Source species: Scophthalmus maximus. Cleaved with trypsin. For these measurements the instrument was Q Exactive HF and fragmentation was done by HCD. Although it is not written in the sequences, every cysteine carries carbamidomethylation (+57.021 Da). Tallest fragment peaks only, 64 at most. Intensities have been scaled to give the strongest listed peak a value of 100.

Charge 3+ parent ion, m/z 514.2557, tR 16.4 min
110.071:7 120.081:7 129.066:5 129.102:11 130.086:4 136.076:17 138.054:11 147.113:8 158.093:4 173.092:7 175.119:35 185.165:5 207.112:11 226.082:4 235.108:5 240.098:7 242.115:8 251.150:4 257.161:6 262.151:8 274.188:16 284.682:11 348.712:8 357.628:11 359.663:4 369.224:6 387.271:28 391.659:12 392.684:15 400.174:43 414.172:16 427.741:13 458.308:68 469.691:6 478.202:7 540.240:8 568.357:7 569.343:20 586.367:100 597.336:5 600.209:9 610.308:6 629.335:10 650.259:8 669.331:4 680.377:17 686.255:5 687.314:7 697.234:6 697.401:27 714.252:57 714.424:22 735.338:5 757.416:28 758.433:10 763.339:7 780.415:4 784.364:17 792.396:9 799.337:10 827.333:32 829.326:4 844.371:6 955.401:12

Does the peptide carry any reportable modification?
Yes, namely oxidation on M2.

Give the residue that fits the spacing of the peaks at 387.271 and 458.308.
Delta = 71.037; match: alanine (A) (residue mass 71.037).

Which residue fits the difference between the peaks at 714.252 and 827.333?
The step is 113.081; leucine or isoleucine (L/I) has residue mass 113.084 and matches it.

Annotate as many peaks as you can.
110.07 → immonium H
158.09 → y1-NH3
175.12 → y1
257.16 → y2-NH3
274.19 → y2
357.63 → b6^2
387.27 → y3
414.17 → b7^2
458.31 → y4
469.69 → b8-NH3^2
478.20 → b8^2
569.34 → y5-NH3
586.37 → y5
600.21 → b5
686.26 → a6
697.40 → y6-NH3
714.25 → b6
714.42 → y6
763.34 → b7-CH4SO
799.34 → a7
827.33 → b7
955.40 → b8

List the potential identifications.
AM(+15.99)DHENLQQALVR (high)

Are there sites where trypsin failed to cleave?
There are none.

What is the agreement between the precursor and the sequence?
By calculation the m/z is 514.2561, which means an error of -0.7 ppm.